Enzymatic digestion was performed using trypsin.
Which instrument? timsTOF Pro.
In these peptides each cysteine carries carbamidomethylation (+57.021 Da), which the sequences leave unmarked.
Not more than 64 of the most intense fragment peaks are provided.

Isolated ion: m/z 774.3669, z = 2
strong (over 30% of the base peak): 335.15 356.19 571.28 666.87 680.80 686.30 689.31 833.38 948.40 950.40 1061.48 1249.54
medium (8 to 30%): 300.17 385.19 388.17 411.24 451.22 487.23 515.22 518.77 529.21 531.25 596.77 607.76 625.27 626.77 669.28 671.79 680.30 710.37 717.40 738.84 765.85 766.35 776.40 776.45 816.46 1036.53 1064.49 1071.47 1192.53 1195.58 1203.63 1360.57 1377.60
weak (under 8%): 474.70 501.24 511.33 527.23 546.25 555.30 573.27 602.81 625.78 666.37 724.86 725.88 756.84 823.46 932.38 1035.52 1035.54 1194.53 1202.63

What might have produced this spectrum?
1) AVQGMLDFDHVCR (prob. 90%)

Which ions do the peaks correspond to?
335.15	y2
571.28	y4
686.30	y5
833.38	y6
948.40	y7
474.70	y7(2+)
1061.48	y8
531.25	y8(2+)
1192.53	y9
596.77	y9(2+)
1249.54	y10
625.27	y10(2+)
1377.60	y11
689.31	y11(2+)
738.84	y12(2+)
356.19	b4
487.23	b5
669.28	y5-NH3
1360.57	y11-NH3
680.30	y11-H2O(2+)
680.80	y11-NH3(2+)
765.85	prec-NH3(2+)
766.35	prec-NH3(2+) iso1

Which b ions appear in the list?
b4 and b5.

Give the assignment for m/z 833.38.
The peak at m/z 833.38 belongs to y6, i.e. the last 6 residues (FDHVCR), charge 1+.

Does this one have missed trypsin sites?
It has none.

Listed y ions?
y2, y4, y5, y6, y7, y8, y9, y10, y11 and y12.